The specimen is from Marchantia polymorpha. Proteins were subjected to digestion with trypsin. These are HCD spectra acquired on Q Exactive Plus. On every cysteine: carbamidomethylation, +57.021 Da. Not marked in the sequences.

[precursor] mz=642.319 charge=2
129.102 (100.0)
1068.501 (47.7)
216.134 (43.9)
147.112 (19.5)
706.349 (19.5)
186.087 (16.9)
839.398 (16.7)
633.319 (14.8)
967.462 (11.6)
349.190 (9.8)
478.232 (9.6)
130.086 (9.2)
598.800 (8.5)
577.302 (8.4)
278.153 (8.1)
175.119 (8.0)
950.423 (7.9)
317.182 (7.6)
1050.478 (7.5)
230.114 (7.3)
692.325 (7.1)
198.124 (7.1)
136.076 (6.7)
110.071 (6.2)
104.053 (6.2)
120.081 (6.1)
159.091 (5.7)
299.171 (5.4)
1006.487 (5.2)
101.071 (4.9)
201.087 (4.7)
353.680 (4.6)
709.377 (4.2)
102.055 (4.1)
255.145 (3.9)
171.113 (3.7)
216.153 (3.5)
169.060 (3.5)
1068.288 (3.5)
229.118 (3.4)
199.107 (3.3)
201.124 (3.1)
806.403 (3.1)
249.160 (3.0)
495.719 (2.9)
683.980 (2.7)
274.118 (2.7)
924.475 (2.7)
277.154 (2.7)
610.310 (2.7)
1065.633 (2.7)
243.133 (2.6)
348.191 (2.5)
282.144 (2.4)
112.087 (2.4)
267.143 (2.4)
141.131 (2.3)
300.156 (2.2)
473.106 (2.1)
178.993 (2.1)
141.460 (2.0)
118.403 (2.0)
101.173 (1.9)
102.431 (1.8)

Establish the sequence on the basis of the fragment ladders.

Precursor record: m/z 642.319 | charge 2+ | neutral mass 1282.623 Da.

The y ions, taken from the C-terminus, build up from water plus a proton (19.018):
y1 147.112: +128.094 = K
y2 278.153: +131.041 = M
y3 349.190: +71.037 = A
y4 478.232: +129.042 = E
y5 577.302: +99.070 = V
y6 692.325: +115.023 = D
y7 839.398: +147.073 = F
y8 967.462: +128.064 = Q
y9 1068.501: +101.039 = T
Subtract the last y ion from the whole peptide (MH+): 215.13 = maybe K + S; order not shown

b series read N-terminus first; origin at a proton (1.007):
b2 216.134: +215.127 = maybe K + S; order not shown
b3 317.182: +101.048 = T
b ion 806.403: +489.221 = an unread stretch
b ion 1006.487: +200.084 = maybe A + E; order not shown
From the final b ion to the full peptide (MH+, water subtracted): 259.13 = maybe K + M; order not shown

That gives (215.127 Da)TQFDVEAMK; these steps do not settle the rest.

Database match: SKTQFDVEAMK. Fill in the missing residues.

215.127 = SK (calculated 215.127)
Calculated mass 1282.623 Da; observed 1282.623 Da.

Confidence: 99%
Explained peaks: 101.071 is immonium Q, 102.055 is immonium E, 104.053 is immonium M, 120.081 is immonium F, 129.102 is y1-H2O, 130.086 is y1-NH3, 147.112 is y1, 198.124 is b2-H2O, 199.107 is b2-NH3, 201.087 is int EA, 201.124 is int VE-CO, 216.134 is b2, 229.118 is int VE, 230.114 is int TQ, 278.153 is y2, 299.171 is b3-H2O, 300.156 is b3-NH3, 317.182 is b3, 349.190 is y3, 478.232 is y4, 577.302 is y5, 598.800 is y10++, 633.319 is parent-H2O++, 692.325 is y6, 806.403 is b7, 839.398 is y7, 950.423 is y8-NH3, 967.462 is y8, 1006.487 is b9, 1068.501 is y9